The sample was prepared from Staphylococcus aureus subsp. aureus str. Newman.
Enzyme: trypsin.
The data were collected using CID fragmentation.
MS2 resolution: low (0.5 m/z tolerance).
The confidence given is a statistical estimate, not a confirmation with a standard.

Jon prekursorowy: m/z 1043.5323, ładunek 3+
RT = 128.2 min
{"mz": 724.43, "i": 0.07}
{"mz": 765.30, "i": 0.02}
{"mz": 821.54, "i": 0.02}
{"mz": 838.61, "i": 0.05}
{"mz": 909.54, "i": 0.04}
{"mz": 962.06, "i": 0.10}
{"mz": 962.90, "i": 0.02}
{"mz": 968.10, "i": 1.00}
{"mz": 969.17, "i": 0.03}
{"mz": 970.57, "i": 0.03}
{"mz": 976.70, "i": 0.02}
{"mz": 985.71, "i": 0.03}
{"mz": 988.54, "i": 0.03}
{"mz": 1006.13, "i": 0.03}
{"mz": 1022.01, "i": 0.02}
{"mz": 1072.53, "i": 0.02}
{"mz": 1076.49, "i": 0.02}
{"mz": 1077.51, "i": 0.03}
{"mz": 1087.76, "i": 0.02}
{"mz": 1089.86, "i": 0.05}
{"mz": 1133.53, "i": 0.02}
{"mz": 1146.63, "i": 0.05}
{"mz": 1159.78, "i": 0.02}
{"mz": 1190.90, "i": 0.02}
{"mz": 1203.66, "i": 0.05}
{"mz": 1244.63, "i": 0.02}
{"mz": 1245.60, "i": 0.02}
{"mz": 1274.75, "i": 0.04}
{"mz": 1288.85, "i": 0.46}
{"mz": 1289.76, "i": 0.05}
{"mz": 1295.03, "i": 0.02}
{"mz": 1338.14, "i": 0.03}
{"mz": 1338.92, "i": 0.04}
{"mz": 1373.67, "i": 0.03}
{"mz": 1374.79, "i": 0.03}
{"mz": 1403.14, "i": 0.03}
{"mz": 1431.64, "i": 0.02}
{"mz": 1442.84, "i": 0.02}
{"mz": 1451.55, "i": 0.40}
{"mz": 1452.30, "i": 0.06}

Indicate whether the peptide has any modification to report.
Yes. Present: a heavy SILAC label on R28.

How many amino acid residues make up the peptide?
Its length is 28 residues.

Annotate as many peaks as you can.
mz,ion
724.43,y6
838.61,y7
909.54,y8
968.10,y26(3+)
970.57,y17(2+)
985.71,b18(2+)
1072.53,y9
1274.75,y11
1288.85,y23(2+)
1373.67,y12
1451.55,y26(2+)

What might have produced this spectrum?
#1 INPEVPVDLVIDHSVQVDSYANPEALER(+10) (99%)

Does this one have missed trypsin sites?
Zero missed sites.

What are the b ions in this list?
b18.

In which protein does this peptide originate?
Aconitate hydratase A (acnA, P63433), residues 117 to 144.

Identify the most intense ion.
m/z 968.10 is due to y26(3+), that is, the last 26 residues (PEVPVDLVIDHSVQVDSYANPEALER), charge 3+.